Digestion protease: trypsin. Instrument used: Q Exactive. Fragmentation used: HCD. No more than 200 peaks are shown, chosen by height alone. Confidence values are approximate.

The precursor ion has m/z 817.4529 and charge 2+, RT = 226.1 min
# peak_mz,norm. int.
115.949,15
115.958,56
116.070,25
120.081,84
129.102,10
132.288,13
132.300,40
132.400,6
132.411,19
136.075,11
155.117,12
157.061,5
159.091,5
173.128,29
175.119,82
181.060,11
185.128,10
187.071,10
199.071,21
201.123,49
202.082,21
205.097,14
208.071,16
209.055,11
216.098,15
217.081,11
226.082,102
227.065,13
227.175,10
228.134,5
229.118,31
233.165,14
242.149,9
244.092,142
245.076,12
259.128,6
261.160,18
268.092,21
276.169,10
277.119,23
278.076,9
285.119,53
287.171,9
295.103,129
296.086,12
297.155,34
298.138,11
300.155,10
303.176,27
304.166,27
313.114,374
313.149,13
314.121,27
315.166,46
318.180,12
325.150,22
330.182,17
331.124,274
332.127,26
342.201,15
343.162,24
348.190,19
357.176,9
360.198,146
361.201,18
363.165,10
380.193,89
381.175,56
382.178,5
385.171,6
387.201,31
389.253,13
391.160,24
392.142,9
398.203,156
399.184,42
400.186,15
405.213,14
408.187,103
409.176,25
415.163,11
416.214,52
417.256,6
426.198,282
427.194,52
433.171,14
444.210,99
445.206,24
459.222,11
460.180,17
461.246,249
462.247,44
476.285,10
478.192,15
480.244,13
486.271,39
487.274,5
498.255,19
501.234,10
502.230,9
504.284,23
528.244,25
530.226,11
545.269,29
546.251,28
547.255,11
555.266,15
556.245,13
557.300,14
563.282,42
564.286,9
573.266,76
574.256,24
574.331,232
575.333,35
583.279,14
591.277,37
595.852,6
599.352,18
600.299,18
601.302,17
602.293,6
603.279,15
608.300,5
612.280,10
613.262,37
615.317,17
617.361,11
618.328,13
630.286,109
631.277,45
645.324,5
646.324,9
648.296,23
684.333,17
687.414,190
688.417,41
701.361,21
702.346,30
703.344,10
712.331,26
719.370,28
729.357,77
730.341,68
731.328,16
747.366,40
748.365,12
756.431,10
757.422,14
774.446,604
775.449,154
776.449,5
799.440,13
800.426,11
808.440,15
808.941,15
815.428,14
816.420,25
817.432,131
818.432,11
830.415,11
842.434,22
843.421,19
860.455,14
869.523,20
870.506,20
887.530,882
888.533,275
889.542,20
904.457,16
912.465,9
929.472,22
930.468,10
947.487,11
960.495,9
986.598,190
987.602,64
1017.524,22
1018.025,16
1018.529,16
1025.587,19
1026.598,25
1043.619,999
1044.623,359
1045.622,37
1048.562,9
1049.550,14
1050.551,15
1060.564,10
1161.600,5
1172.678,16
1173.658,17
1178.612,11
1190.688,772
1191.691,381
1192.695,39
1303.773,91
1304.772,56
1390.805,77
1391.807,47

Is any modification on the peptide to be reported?
No, there is none to report.

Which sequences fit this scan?
#1 ENSLFGVLSLLTGQR	confident, 99%

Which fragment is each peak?
y1 175.119 | y2 303.176 | y3 360.198 | y4 461.246 | y5 574.331 | y6 687.414 | y7 774.446 | y8 887.530 | y9 986.598 | y10 1043.619 | y11 1190.688 | y11++ 595.852 | y12 1303.773 | y13 1390.805 | b2 244.092 | b3 331.124 | b4 444.210 | b5 591.277 | b6 648.296 | b7 747.366 | b8 860.455 | b9 947.487 | b10 1060.564 | b11 1173.658 | y5-NH3 557.300 | y7-H2O 756.431 | y7-NH3 757.422 | y8-H2O 869.523 | y8-NH3 870.506 | y10-NH3 1026.598 | y11-H2O 1172.678 | b2-H2O 226.082 | b2-NH3 227.065 | b3-H2O 313.114 | b4-H2O 426.198 | b5-H2O 573.266 | b5-NH3 574.256 | b6-H2O 630.286 | b6-NH3 631.277 | b7-H2O 729.357 | b7-NH3 730.341 | b8-H2O 842.434 | b8-NH3 843.421 | b9-H2O 929.472 | a2 216.098 | a4 416.214 | a5 563.282 | a7 719.370 | parent-H2O++ 808.440 | internal-SL-CO 173.128 | internal-SL 201.123 | internal-NS 202.082 | internal-FG 205.097 | internal-LL 227.175 | internal-LF-CO 233.165 | internal-LF 261.160 | internal-NSL-H2O 297.155 | internal-FGV 304.166 | internal-NSL 315.166 | internal-LFG 318.180 | internal-SLF-H2O 330.182 | internal-SLF 348.190 | internal-SLFG 405.213 | internal-LFGV 417.256 | immonium F 120.081 | b3-H2O iso1 314.121 | b3 iso1 332.127 | y3 iso1 361.201 | b4-H2O iso1 427.194 | b4 iso1 445.206 | y4 iso1 462.247 | a5 iso1 564.286 | y5 iso1 575.333 | y6 iso1 688.417 | b7 iso1 748.365 | y7 iso1 775.449 | y7 iso2 776.449 | parent-H2O++ iso1 808.941 | y8 iso1 888.533 | y8 iso2 889.542 | b9-H2O iso1 930.468 | y9 iso1 987.602 | y10 iso1 1044.623 | y10 iso2 1045.622 | y11 iso1 1191.691 | y11 iso2 1192.695 | y12 iso1 1304.772 | y13 iso1 1391.807